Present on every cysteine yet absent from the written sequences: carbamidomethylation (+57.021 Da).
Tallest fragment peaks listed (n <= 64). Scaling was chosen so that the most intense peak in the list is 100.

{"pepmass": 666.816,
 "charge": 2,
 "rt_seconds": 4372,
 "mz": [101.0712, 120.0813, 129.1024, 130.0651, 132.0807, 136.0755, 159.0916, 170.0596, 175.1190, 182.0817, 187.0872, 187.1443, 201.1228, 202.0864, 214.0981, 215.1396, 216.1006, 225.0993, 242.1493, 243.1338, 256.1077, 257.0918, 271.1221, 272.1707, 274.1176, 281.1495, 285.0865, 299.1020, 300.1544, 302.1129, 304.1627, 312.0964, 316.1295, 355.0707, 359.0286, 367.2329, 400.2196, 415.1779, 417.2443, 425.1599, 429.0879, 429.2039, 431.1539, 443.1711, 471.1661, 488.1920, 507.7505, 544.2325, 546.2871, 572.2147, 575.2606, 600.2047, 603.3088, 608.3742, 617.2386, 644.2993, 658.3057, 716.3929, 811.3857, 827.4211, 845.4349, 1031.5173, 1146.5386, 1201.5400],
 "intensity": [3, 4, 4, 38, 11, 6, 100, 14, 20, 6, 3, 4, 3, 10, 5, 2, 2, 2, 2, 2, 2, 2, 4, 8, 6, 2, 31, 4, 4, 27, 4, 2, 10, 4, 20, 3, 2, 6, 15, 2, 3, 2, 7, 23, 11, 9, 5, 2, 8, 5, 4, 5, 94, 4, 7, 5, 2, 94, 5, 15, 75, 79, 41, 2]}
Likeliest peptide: WDWELGELER
P(correct): 0.99
Not ruled out: -
Molecular formula: C61H85N15O19; Bonds covered: 9 of 9; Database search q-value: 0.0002; Protein match: Nuclear distribution protein PAC1 (PAC1, A0A8S8ZGQ0); Residues: 150-159; Taxon: Sordaria macrospora; Precursor neutral mass: 1331.617 Da; Cleavage: one end was not made by the enzyme; Order taken from the database: none
Fragment matches:
* 159.0916 = imm(W)
* 175.1190 = y1
* 215.1396 = internal EL-28
* 243.1338 = internal EL
* 274.1176 = a2
* 300.1544 = internal ELG
* 302.1129 = b2
* 304.1627 = y2
* 316.1295 = internal WE
* 400.2196 = y3-17
* 417.2443 = y3
* 431.1539 = internal DWE
* 488.1920 = b3
* 507.7505 = y8-17^2
* 546.2871 = y4
* 603.3088 = y5
* 617.2386 = b4
* 658.3057 = p-17^2
* 716.3929 = y6
* 827.4211 = y7-18
* 845.4349 = y7
* 1031.5173 = y8
* 1146.5386 = y9

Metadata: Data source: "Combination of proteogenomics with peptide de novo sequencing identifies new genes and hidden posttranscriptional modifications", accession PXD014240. Sample species: Sordaria macrospora. Conditions of this sample: strain: R19027 (wild type); genotype: wild type; genome: PRJNA391581; material: mycelium; time: 7 days; medium: BMM liquid medium; method: trypsin digestion, pH 8. Proteins were digested with trypsin.